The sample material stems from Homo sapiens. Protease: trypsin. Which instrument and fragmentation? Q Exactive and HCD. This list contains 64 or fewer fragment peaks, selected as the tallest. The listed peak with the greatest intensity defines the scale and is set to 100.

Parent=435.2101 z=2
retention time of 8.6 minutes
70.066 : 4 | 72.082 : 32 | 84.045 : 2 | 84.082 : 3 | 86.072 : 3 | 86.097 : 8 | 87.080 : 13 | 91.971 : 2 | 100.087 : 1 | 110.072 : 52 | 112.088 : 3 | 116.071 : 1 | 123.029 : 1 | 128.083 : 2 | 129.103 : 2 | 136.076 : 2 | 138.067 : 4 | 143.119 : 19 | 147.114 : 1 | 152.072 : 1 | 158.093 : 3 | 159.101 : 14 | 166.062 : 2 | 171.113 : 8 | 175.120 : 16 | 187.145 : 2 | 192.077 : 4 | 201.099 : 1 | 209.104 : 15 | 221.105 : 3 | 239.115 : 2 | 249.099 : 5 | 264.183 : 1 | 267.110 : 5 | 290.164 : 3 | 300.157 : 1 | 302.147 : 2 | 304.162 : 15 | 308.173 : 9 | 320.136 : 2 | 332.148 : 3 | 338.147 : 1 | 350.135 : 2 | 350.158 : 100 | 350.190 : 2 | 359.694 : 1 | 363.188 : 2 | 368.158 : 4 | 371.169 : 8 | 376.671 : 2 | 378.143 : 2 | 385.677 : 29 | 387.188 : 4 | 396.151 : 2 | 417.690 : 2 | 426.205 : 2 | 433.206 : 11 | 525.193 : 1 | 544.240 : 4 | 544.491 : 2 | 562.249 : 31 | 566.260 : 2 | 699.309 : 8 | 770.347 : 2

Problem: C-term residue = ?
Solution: Arginine, R.

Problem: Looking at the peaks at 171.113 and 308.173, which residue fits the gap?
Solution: Gap 137.060: histidine (H), residue mass 137.059.

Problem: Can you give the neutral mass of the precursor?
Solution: 868.406 Da [(m/z − 1.00728) × 2].

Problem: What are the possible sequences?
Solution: VAHEEER
Estimated confidence: very high, 99%

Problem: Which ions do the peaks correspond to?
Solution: Imm-V at 72.082, Imm-E-H2O at 84.045, Imm-H at 110.072, Imm-R-NH3 at 112.088, a_2 at 143.119, y_1-NH3 at 158.093, b_2 at 171.113, y_1 at 175.120, internal AH at 209.104, internal HE-CO at 239.115, internal HE-H2O at 249.099, internal HE at 267.110, b_3-H2O at 290.164, y_2 at 304.162, b_3 at 308.173, internal AHE-H2O at 320.136, internal AHE at 338.147, y_5 2+ at 350.158, y_6-H2O 2+ at 376.671, internal HEE-H2O at 378.143, y_6 2+ at 385.677, internal HEE at 396.151, precursor-H2O 2+ at 426.205, y_3 at 433.206, internal HEEE at 525.193, y_4-H2O at 544.240, y_4 at 562.249, b_5 at 566.260, y_5 at 699.309, y_6 at 770.347

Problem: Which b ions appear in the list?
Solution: b2, b3 and b5.

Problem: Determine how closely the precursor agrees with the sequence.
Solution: The m/z calculates to 435.2092, so the error is +2.0 ppm.

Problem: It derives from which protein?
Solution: Nestin (NES, P48681), residues 142 to 148.

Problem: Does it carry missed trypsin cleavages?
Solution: Count: 0.